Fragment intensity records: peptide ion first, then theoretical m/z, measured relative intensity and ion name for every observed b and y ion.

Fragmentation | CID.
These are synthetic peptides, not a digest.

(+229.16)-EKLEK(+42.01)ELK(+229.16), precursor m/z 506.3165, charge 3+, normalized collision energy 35
245.184 20 y2 2+
300.700 60 b3 2+
309.705 30 y3 2+
359.213 20 b1
365.221 40 b4 2+
376.276 999 y1
394.758 320 y4 2+
450.274 450 b5 2+
459.279 110 y5 2+
487.308 270 b2
489.360 819 y2
514.795 260 b6 2+
515.821 80 y6 2+
571.337 549 b7 2+
579.868 20 y7 2+
600.392 200 b3
618.402 609 y3
729.434 240 b4
788.508 100 y4
899.540 30 b5

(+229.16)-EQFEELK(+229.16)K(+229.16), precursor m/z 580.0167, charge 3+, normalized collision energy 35
359.213 300 b1
367.270 150 y2 2+
376.276 400 y1
423.812 999 y3 2+
487.271 200 b2
488.334 799 y4 2+
552.855 250 y5 2+
626.389 400 y6 2+
634.340 100 b3
681.887 450 b7 2+
690.419 599 y7 2+
733.534 100 y2
763.382 300 b4
846.618 50 y3
892.425 300 b5
1005.509 150 b6

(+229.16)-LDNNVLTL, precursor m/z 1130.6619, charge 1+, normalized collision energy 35
343.254 30 b1
458.281 260 b2
572.324 90 b3
686.367 519 b4
785.435 919 b5
898.520 999 b6
999.567 549 b7

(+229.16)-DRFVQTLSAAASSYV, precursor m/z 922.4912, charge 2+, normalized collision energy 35
281.150 26 y2
345.197 105 b1
501.298 39 b2
526.251 26 y5
545.316 79 b7 2+
588.832 131 b8 2+
597.288 26 y6
624.351 460 b9 2+
648.367 39 b3
659.869 999 b10 2+
695.388 959 b11 2+
738.904 644 b12 2+
747.435 131 b4
750.396 26 y14 2+
755.357 39 y8
782.420 421 b13 2+
863.952 565 b14 2+
868.441 26 y9
875.494 184 b5
976.541 66 b6
1089.625 250 b7
1176.657 105 b8
1247.695 171 b9
1318.732 197 b10
1389.769 158 b11
1476.801 53 b12
1499.785 79 y14
1563.833 39 b13

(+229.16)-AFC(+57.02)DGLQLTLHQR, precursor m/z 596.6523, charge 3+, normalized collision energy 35
175.119 20 y1
220.622 40 y3 2+
277.164 30 y4 2+
301.207 30 b1
303.178 160 y2
327.688 60 y5 2+
384.230 80 y6 2+
440.236 559 y3
448.276 220 b2
504.801 30 y8 2+
533.312 300 y9 2+
553.320 390 y4
608.306 60 b3
654.368 799 y5
723.333 290 b4
743.390 200 b11 2+
744.375 70 y12 2+
767.452 639 y6
780.355 999 b5
807.419 150 b12 2+
893.439 430 b6
895.511 350 y7
1021.497 230 b7
1134.582 30 b8
1235.629 20 b9
1348.713 20 b10